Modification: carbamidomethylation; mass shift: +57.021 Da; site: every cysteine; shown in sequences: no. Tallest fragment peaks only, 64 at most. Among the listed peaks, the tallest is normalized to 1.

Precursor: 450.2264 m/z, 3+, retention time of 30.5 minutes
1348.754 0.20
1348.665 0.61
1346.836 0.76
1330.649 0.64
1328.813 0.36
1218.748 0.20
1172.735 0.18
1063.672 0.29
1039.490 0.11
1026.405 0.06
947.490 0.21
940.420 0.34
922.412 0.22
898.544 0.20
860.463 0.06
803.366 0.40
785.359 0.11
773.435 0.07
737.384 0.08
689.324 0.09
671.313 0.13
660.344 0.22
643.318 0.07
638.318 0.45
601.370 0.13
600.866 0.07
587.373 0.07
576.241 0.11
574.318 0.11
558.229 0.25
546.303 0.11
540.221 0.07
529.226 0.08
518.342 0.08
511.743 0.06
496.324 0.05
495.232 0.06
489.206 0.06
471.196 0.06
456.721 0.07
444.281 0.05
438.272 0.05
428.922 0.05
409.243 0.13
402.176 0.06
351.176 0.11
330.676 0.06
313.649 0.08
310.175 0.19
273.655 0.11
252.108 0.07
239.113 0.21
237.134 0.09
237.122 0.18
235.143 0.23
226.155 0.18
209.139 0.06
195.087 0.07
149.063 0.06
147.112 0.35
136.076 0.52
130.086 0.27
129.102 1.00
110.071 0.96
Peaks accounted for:
147.11  y1 +K
310.18  y2 +Y
409.24  y3 +V
546.30  y4 +H
273.66  y4(2+)
660.34  y5 +N
330.68  y5(2+)
773.44  y6 +L
860.46  y7 +S
947.49  y8 +S
239.11  b2 +HT
402.18  b3 +Y
489.21  b4 +S
576.24  b5 +S
689.32  b6 +L
803.37  b7 +N
940.42  b8 +H
1039.49  b9 +V
129.10  y1-H2O
130.09  y1-NH3
643.32  y5-NH3
471.20  b4-H2O
558.23  b5-H2O
671.31  b6-H2O
785.36  b7-H2O
922.41  b8-H2O
1348.67  precursor
209.14  int(HV-CO)
237.13  int(HV)
252.11  int(NH)
351.18  int(NHV)
110.07  H immonium
136.08  Y immonium
Top hit: HTYSSLNHVYK, probability 0.99
Elemental formula: C61H89N17O18; Theoretical neutral mass: 1347.6571 Da; Mass error: +0.2 ppm; Source protein: FAST kinase domain-containing protein 2, mitochondrial (FASTKD2, Q9NYY8); Precursor neutral mass: 1347.657 Da; Stretches of unproven order: H1-T2

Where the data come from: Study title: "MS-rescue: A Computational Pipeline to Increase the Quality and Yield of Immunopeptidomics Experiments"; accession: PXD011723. Species of origin: Homo sapiens. Measurement was carried out with no protease digestion. Instrument used: Orbitrap Fusion Lumos.